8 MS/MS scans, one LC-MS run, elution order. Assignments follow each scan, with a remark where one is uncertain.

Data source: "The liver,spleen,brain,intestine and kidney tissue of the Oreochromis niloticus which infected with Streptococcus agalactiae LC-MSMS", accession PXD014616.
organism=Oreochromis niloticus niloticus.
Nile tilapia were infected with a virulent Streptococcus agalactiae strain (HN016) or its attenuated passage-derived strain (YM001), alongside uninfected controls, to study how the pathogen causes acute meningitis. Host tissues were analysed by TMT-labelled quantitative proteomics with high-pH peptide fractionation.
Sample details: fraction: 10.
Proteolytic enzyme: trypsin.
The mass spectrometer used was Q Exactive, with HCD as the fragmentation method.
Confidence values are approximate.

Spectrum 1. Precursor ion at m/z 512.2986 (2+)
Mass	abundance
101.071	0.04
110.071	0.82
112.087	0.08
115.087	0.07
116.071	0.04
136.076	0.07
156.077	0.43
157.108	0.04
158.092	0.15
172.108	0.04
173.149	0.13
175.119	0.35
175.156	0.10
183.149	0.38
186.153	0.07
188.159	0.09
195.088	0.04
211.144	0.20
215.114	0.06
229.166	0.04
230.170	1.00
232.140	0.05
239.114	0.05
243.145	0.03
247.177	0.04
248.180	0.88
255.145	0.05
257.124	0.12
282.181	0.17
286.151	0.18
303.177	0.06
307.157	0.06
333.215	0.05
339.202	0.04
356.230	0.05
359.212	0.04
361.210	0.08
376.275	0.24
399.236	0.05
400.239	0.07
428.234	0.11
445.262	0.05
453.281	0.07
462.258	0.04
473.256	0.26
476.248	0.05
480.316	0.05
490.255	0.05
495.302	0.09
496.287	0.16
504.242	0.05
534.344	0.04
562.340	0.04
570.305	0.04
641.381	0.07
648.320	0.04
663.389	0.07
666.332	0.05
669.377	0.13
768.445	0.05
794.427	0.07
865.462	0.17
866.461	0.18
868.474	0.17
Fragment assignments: nothing assigned
Call: none found

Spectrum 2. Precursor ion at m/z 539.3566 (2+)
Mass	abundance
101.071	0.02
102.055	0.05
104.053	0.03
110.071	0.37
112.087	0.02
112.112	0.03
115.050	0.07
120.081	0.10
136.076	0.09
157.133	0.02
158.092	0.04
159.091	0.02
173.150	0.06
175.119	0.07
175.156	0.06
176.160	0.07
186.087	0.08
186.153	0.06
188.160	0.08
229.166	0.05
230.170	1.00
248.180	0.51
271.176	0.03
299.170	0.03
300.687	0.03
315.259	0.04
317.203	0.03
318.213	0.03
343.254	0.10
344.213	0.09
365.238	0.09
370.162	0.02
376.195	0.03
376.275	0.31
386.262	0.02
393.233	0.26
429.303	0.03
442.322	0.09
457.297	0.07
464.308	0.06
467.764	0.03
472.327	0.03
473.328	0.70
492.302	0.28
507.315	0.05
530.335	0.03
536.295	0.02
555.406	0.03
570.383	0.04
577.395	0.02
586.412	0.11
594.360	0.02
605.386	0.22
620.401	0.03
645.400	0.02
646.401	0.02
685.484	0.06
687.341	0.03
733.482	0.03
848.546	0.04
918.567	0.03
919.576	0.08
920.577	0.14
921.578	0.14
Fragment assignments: nothing assigned
Call: unknown

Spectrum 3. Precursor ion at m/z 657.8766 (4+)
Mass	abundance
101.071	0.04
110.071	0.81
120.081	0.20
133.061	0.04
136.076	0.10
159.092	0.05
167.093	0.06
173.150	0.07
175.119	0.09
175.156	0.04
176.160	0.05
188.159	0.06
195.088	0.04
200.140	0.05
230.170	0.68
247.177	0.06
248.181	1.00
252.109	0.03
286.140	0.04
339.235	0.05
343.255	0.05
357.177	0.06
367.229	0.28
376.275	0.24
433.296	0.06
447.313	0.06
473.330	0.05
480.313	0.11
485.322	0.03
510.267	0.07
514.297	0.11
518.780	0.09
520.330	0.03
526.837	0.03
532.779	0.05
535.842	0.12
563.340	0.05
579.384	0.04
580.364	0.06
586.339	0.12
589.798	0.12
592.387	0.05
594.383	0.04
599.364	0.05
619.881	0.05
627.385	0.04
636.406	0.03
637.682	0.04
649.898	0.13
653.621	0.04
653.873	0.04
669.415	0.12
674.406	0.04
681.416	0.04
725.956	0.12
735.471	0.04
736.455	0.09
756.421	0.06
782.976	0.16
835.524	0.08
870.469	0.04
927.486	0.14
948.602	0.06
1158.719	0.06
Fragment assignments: nothing assigned
Call: none found

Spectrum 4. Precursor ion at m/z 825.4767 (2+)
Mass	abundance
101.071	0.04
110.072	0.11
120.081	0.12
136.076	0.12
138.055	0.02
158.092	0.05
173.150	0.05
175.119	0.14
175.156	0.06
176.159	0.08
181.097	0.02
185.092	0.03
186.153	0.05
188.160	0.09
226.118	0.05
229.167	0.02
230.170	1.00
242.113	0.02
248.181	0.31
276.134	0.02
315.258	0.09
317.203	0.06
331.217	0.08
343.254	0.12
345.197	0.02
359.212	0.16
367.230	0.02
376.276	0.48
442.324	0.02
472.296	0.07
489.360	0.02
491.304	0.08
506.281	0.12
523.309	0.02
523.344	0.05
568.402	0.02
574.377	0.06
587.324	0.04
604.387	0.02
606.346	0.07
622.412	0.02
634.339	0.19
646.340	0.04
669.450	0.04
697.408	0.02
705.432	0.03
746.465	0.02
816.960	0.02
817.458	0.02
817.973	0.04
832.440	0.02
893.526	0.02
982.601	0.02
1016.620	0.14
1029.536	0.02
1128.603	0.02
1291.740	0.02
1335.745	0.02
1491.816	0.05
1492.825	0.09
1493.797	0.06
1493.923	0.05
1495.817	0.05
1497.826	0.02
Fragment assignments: [(376.276, "y1"), (491.304, "y2"), (604.387, "y3"), (705.432, "y4"), (1016.620, "y7"), (1291.740, "y9"), (359.212, "b1"), (506.281, "b2"), (634.339, "b3"), (832.440, "b5"), (1029.536, "b7-NH3"), (331.217, "a1"), (606.346, "a3"), (816.960, "precursor-NH3++"), (101.071, "imm Q"), (120.081, "imm F"), (230.170, "whole tag"), (817.458, "precursor-NH3++ 13C")]
Call: (+229.16)-EFQPTLTIDK(+229.16)
Probability correct: 0.98

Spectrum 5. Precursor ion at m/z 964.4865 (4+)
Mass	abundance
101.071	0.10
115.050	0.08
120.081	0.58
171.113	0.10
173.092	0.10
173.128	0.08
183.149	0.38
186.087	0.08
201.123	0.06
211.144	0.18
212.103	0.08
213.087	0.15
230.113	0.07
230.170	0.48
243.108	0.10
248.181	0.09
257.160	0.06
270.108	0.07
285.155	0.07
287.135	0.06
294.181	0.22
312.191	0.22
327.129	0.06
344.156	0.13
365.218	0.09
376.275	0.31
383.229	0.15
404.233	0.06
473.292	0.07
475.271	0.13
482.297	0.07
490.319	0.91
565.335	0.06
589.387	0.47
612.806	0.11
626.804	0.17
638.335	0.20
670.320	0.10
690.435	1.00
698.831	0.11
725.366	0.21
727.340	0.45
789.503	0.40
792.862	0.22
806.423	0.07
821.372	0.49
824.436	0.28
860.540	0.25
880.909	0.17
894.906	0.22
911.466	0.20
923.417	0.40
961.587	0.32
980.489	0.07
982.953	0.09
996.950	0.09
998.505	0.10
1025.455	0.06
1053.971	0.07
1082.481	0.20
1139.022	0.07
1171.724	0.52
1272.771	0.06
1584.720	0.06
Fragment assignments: [(376.275, "y1"), (490.319, "y2"), (589.387, "y3"), (690.435, "y4"), (789.503, "y5"), (860.540, "y6"), (961.587, "y7"), (1171.724, "y9"), (1272.771, "y10"), (404.233, "b2"), (475.271, "b3"), (638.335, "b4"), (725.366, "b5"), (824.436, "b6"), (911.466, "b7"), (998.505, "b8"), (473.292, "y2-NH3"), (806.423, "b6-H2O"), (980.489, "b8-H2O"), (1584.720, "b16-CH4SO"), (115.050, "internal GG"), (171.113, "internal GL"), (173.092, "internal TA"), (173.128, "internal VT-CO"), (183.149, "internal PI-CO"), (186.087, "internal GQ"), (201.123, "internal VT"), (211.144, "internal PI"), (212.103, "internal QT-H2O"), (230.113, "internal QT"), (243.108, "internal GGQ"), (285.155, "internal GGGL"), (287.135, "internal GQT"), (294.181, "internal TPI-H2O"), (312.191, "internal TPI"), (344.156, "internal GGQT"), (383.229, "internal PITA"), (482.297, "internal PITAV"), (101.071, "imm Q"), (120.081, "imm F"), (230.170, "whole tag")]
Call: (+229.16)-SSAYSVSSGM(+15.99)GGSGGMGFGFGGGLGGQTPITAVTVNK(+229.16)
Probability correct: 0.55
Lower-ranked matches: (+229.16)-SSAYSVSSGMGGSGGM(+15.99)GFGFGGGLGGQTPITAVTVNK(+229.16) (prob. 0.35)

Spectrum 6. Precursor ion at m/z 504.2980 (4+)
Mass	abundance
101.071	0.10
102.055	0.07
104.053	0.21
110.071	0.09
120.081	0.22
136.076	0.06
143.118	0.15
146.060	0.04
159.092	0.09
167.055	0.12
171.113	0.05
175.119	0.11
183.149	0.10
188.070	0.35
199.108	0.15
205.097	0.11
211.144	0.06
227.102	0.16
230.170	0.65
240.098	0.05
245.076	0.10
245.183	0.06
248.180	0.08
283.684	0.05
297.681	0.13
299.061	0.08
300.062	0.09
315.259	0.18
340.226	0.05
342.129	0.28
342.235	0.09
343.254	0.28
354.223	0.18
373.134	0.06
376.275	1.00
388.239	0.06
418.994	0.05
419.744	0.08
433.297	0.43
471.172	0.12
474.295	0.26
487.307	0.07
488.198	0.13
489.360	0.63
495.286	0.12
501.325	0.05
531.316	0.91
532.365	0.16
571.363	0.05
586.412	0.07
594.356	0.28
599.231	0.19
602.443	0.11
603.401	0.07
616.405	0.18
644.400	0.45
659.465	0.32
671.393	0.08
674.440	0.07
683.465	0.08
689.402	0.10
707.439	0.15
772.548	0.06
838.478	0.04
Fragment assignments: [(376.275, "y1"), (489.360, "y2"), (245.183, "y2++"), (602.443, "y3"), (659.465, "y4"), (772.548, "y5"), (343.254, "b1"), (474.295, "b2"), (531.316, "b3"), (644.400, "b4"), (315.259, "a1"), (616.405, "a4"), (143.118, "internal GI-CO"), (171.113, "internal GI"), (183.149, "internal IP-CO"), (199.108, "internal PE-CO"), (211.144, "internal IP"), (227.102, "internal PE"), (245.076, "internal ED"), (342.129, "internal PED"), (373.134, "internal DEQ"), (471.172, "internal PEDE"), (599.231, "internal PEDEQ"), (101.071, "imm Q"), (102.055, "imm E"), (104.053, "imm M"), (230.170, "whole tag")]
Call: (+229.16)-IMGIPEDEQIGLLK(+229.16)
Probability correct: 0.99

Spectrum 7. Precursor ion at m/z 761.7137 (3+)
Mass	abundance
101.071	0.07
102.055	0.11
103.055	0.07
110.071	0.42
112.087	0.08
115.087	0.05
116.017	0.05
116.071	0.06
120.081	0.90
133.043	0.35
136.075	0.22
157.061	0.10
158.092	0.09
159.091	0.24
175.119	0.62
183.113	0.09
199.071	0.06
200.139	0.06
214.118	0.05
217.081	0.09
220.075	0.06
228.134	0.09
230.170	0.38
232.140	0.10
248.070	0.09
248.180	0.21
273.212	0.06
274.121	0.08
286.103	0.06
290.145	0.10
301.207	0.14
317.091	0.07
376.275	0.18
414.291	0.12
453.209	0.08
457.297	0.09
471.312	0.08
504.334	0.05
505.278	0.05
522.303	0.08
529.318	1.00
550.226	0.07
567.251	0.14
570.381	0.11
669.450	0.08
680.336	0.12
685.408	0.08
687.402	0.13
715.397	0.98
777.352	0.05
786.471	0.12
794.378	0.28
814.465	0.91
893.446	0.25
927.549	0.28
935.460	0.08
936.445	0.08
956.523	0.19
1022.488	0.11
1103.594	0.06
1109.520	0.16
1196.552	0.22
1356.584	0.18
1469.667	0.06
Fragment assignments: [(175.119, "y1"), (290.145, "y2"), (453.209, "y3"), (567.251, "y4"), (680.336, "y5"), (794.378, "y6"), (893.446, "y7"), (1022.488, "y8"), (1109.520, "y9"), (1196.552, "y10"), (1356.584, "y11"), (1469.667, "y12"), (301.207, "b1"), (414.291, "b2"), (529.318, "b3"), (715.397, "b4"), (814.465, "b5"), (927.549, "b6"), (158.092, "y1-NH3"), (550.226, "y4-NH3"), (777.352, "y6-NH3"), (273.212, "a1"), (687.402, "a4"), (786.471, "a5"), (199.071, "internal SE-H2O"), (200.139, "internal NL-CO"), (214.118, "internal VN"), (217.081, "internal SE"), (220.075, "internal C(+57.02)S-CO"), (228.134, "internal NL"), (248.070, "internal C(+57.02)S"), (274.121, "internal IC(+57.02)"), (102.055, "imm E"), (112.087, "imm R-NH3"), (133.043, "imm C(cam)"), (136.075, "imm Y"), (159.091, "imm W"), (230.170, "whole tag")]
Call: (+229.16)-ALDWVIC(+57.02)SSEVNLNYDR
Probability correct: 0.99

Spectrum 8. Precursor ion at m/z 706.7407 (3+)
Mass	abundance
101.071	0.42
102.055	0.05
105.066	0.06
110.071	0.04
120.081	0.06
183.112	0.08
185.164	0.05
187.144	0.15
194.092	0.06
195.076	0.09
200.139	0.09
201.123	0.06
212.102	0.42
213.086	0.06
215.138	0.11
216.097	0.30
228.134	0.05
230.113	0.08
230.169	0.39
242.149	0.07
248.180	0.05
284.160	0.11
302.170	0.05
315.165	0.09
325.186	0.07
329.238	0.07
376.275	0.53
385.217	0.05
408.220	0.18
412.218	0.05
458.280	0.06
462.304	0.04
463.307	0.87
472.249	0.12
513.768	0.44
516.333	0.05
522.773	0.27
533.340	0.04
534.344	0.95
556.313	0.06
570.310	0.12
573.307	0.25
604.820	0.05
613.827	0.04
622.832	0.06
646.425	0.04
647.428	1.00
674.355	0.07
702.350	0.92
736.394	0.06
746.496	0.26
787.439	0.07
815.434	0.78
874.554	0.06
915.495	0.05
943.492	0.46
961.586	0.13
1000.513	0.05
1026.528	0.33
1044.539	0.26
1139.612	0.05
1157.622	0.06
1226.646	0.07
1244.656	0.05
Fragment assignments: [(376.275, "y1"), (463.307, "y2"), (534.344, "y3"), (647.428, "y4"), (746.496, "y5"), (874.554, "y6"), (961.586, "y7"), (329.238, "b1"), (458.280, "b2"), (573.307, "b3"), (702.350, "b4"), (815.434, "b5"), (943.492, "b6"), (1044.539, "b7"), (1157.622, "b8"), (1244.656, "b9"), (516.333, "y3-H2O"), (1026.528, "b7-H2O"), (1139.612, "b8-H2O"), (1226.646, "b9-H2O"), (674.355, "a4"), (787.439, "a5"), (915.495, "a6"), (183.112, "internal LS-H2O"), (187.144, "internal TL-CO"), (200.139, "internal QV-CO"), (201.123, "internal LS"), (212.102, "internal QT-H2O"), (215.138, "internal TL"), (216.097, "internal SQ"), (228.134, "internal QV"), (230.113, "internal QT"), (242.149, "internal IQ"), (284.160, "internal TLS-H2O"), (302.170, "internal TLS"), (315.165, "internal SQV"), (101.071, "imm Q"), (102.055, "imm E"), (230.169, "whole tag")]
Call: (+229.16)-VEDEIQTLSQVLASK(+229.16)
Probability correct: 0.99